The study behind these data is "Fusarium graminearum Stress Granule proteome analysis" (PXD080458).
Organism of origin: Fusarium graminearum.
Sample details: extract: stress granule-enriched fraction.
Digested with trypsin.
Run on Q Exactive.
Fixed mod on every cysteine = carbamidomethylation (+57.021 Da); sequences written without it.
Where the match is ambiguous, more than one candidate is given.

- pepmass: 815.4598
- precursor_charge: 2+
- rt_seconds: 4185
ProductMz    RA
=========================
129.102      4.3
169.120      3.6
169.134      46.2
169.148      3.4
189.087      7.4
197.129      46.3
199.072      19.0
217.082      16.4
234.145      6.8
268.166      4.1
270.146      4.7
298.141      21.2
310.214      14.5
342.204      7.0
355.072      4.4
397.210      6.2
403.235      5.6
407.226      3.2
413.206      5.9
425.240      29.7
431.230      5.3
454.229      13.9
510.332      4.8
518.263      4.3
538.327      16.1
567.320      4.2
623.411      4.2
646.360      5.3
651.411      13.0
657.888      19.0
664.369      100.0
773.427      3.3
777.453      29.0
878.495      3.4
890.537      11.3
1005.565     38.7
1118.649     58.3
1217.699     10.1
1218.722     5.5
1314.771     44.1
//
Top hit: DTVPVLDLLPLGYSK, 99%
Formula: C76H124N16O23; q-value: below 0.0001; From protein: Large ribosomal subunit protein uL15 (FUG_LOCUS562532, A0A2H3GGS3); Observed mass: 1628.905 Da
Fragment assignments: 664.37 y6, 1118.65 y10, 197.13 VP internal, 169.13 VP-CO internal, 1314.77 y12, 1005.57 y9, 425.24 PVLD internal, 777.45 y7, 298.14 b3-H2O, 657.89 y12(2+), 199.07 b2-H2O, 217.08 b2, 538.33 PVLDL internal, 310.21 PVL internal, 454.23 y4, 651.41 PVLDLL internal, 890.54 y8, 189.09 a2, 342.20 LDL internal, 234.15 y2, 397.21 y3, 413.21 b4, 431.23 PLGY internal, 646.36 y6-H2O, 129.10 y1-H2O, 518.26 PLGYS internal, 567.32 y5, 268.17 PLG internal